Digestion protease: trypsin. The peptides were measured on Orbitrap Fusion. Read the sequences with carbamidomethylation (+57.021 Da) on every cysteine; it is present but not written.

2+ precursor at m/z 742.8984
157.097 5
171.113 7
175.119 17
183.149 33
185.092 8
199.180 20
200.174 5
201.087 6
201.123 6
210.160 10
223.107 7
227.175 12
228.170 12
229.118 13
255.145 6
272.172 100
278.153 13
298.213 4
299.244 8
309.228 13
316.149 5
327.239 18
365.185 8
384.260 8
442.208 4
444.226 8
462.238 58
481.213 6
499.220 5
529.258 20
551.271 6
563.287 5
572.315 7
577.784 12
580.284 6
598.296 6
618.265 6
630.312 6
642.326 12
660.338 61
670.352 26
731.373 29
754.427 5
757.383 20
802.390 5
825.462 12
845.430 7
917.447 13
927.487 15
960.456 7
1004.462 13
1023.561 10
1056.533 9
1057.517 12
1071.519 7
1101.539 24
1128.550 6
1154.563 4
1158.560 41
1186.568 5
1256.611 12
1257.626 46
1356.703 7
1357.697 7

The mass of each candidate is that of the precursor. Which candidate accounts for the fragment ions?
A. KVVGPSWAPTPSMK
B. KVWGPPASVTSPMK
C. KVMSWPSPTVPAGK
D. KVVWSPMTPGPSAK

KVVGPSWAPTPSMK, labeled A. Matched b and y fragment ions: 18 for A, 7 for B, 3 for C and 5 for D.

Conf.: secure, 99%
Peaks accounted for:
157.097: int(VG)
185.092: int(PS)
200.174: a_2
210.160: b_2-H2O
228.170: b_2
278.153: y_2
299.244: a_3
309.228: b_3-H2O
327.239: b_3
365.185: y_3
384.260: b_4
442.208: int(PSWA)
444.226: y_4-H2O
462.238: y_4
551.271: y_10++
563.287: y_5
642.326: y_6-H2O
660.338: y_6
731.373: y_7
754.427: b_7
825.462: b_8
917.447: y_8
1023.561: b_10
1101.539: y_10
1158.560: y_11
1257.626: y_12
1356.703: y_13
1357.697: y_13 M+1
Apparently also in the isolation window: IIAEEGLSPPEATR/2 at m/z 741.89, with y_1 175.119, b_2 227.175, b_3 298.213, y_6 670.352, y_7 757.383, y_9 927.487, y_10 1056.533, y_12 1256.611